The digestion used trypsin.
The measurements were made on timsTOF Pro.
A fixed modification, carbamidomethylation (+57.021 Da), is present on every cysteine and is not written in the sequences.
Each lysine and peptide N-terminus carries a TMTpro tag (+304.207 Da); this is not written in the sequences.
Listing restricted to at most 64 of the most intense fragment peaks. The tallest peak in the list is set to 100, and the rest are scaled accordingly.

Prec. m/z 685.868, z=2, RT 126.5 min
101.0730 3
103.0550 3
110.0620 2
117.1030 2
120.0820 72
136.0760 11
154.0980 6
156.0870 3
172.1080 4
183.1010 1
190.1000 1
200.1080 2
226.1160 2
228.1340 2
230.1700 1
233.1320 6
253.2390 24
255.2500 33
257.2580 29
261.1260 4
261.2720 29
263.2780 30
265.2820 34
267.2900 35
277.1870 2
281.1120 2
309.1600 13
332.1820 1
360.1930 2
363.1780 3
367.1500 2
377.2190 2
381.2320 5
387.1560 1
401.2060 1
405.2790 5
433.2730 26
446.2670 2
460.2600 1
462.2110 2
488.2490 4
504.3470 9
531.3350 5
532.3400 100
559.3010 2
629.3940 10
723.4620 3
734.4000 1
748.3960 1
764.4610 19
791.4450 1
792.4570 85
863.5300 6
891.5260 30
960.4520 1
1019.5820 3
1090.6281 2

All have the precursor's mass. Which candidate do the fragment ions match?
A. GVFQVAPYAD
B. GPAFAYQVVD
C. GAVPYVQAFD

GAVPYVQAFD, option C. The b and y ion matches total 0 for A, 1 for B and 8 for C.

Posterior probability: 0.99
Explained peaks:
281.1120	y2
433.2730	b2
532.3400	b3
629.3940	b4
792.4570	b5
891.5260	b6
1019.5820	b7
1090.6281	b8
405.2790	a2
504.3470	a3
764.4610	a5
863.5300	a6
228.1340	int VQ
360.1930	int VPY
488.2490	int PYVQ
120.0820	immonium F
136.0760	immonium Y